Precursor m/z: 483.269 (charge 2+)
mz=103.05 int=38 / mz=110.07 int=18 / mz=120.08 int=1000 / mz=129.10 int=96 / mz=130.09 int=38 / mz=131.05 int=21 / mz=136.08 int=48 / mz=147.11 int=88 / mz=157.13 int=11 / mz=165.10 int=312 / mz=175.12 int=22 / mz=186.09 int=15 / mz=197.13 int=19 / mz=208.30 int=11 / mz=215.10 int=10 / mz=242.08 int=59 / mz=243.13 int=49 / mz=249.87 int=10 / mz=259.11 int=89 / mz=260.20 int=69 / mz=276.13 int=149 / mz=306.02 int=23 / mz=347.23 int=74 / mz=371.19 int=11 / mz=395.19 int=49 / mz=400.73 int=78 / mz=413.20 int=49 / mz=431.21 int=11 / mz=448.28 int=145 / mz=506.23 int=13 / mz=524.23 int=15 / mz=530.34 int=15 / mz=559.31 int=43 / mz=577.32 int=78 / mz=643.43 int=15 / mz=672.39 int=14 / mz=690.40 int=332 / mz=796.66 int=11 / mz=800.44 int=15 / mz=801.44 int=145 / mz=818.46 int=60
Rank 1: FQLETSLK
How sure: confident, 99%
Alternative assignments: none
Mods: none
Molecular formula: C44H72N10O14
Theoretical neutral mass: 964.5229 Da
Cleavages seen: 7 of 7
Protein match: Aldo-keto reductase family 7 member A3 (AKR7A3, O95154)
Observed mass: 964.523 Da
Stretches of unproven order: none
Identified fragments: 120.08 = imm F, 129.10 = y1-H2O, 130.09 = y1-NH3, 147.11 = y1, 243.13 = LE internal, 259.11 = b2-NH3, 260.20 = y2, 276.13 = b2, 347.23 = y3, 371.19 = QLE internal, 400.73 = y7-H2O++, 431.21 = LETS internal, 448.28 = y4, 559.31 = y5-H2O, 577.32 = y5, 672.39 = y6-H2O, 690.40 = y6, 800.44 = y7-H2O, 801.44 = y7-NH3, 818.46 = y7

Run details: Material from Homo sapiens was analysed. Digestion enzyme: trypsin. The instrument used was Q Exactive HF.